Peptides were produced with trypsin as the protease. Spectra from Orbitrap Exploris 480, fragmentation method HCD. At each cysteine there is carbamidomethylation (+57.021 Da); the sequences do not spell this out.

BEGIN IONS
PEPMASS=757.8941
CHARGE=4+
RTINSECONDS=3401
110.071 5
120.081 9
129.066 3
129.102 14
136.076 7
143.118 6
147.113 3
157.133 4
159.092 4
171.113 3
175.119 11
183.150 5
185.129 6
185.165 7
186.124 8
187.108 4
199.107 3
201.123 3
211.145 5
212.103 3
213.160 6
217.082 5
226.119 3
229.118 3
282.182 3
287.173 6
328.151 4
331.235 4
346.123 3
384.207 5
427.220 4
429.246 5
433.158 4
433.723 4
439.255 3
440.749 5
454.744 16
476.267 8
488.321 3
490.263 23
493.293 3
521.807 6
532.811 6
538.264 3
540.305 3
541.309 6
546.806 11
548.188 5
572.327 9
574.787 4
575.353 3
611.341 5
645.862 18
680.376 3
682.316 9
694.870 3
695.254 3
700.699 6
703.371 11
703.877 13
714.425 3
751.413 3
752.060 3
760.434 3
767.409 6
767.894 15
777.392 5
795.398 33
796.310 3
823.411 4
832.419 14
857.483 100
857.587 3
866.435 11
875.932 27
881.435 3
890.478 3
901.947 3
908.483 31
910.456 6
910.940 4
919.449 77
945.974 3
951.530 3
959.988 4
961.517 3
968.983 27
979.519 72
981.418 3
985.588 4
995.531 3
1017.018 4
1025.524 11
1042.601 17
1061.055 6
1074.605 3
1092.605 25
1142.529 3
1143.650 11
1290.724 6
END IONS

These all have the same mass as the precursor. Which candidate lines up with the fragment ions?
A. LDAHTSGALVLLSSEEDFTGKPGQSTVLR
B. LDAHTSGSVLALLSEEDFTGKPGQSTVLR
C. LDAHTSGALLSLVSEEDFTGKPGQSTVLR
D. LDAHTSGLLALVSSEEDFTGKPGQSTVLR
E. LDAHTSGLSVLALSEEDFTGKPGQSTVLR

LDAHTSGLLALVSSEEDFTGKPGQSTVLR, listed as D.

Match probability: 99%
Peak assignments:
m/z 110.07: imm H
m/z 120.08: imm F
m/z 143.12: GL-CO internal
m/z 157.13: LA-CO internal
m/z 171.11: GL internal
m/z 175.12: y1
m/z 185.13: LA internal
m/z 185.17: LV-CO internal
m/z 186.12: GK internal
m/z 187.11: VS internal
m/z 201.12: a2
m/z 213.16: LV internal
m/z 217.08: SE internal
m/z 229.12: b2
m/z 287.17: TGK internal
m/z 346.12: SEE internal
m/z 429.25: y8^2
m/z 433.16: SSEE internal
m/z 454.74: b9^2
m/z 488.32: y4
m/z 490.26: b10^2
m/z 493.29: y9^2
m/z 521.81: y10^2
m/z 538.26: b5
m/z 546.81: b11^2
m/z 572.33: y11^2
m/z 575.35: y5
m/z 645.86: y12^2
m/z 682.32: b7
m/z 694.87: y13-NH3^2
m/z 703.37: y13^2
m/z 703.88: y13^2 iso1
m/z 760.43: y7
m/z 767.41: a8
m/z 767.89: y14^2
m/z 777.39: b8-H2O
m/z 795.40: b8
m/z 823.41: y15-H2O^2
m/z 832.42: y15^2
m/z 857.48: y8
m/z 875.93: y16^2
m/z 881.44: b26^3
m/z 890.48: b9-H2O
m/z 908.48: b9
m/z 910.94: y17-NH3^2
m/z 919.45: y17^2
m/z 951.53: a10
m/z 959.99: y18-H2O^2
m/z 961.52: b10-H2O
m/z 968.98: y18^2
m/z 979.52: b10
m/z 985.59: y9
m/z 1017.02: y19-NH3^2
m/z 1025.52: y19^2
m/z 1042.60: y10
m/z 1061.06: y20^2
m/z 1074.61: b11-H2O
m/z 1092.61: b11
m/z 1143.65: y11
m/z 1290.72: y12